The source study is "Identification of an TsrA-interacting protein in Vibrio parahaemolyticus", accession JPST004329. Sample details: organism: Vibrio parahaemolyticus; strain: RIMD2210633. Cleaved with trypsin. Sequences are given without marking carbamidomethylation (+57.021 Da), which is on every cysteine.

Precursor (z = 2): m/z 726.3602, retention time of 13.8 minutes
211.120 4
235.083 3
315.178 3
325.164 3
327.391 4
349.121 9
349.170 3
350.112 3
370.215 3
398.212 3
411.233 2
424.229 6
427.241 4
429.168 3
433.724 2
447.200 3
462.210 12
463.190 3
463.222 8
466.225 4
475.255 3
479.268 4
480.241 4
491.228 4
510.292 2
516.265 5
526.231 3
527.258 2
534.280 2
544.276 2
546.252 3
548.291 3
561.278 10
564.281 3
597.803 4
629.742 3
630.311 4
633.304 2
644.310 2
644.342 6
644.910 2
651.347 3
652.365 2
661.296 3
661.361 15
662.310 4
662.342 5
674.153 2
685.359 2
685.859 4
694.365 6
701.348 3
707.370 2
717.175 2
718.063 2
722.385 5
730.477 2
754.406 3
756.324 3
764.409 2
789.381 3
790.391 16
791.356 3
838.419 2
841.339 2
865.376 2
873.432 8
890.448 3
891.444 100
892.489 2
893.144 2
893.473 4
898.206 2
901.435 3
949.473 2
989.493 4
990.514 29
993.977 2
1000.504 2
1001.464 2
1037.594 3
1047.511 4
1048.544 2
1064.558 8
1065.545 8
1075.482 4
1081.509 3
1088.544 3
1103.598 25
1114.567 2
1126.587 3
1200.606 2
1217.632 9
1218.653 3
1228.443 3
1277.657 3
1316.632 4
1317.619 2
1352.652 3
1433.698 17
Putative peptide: M(ox)SNLVTEVVNSDK - 99%
Modifications: oxidation on M1
Molecular formula: C59H102N16O24S
Theoretical neutral mass: 1450.6974 Da
Precursor mass error: +5.8 ppm
Explained intensity: 49%
Bonds covered: 8 of 12
Observed mass: 1450.706 Da
Annotation: 891.444 -> y8, 990.514 -> y9, 1103.598 -> y10, 790.391 -> y7, 661.361 -> y6, 462.210 -> b4, 561.278 -> b5, 349.121 -> b3, 1217.632 -> y11, 873.432 -> y8-H2O, 463.222 -> y4, 662.310 -> b6, 989.493 -> b9, 349.170 -> y3, 791.356 -> b7, 644.310 -> b6-H2O, 544.276 -> y5-H2O, 1200.606 -> y11-NH3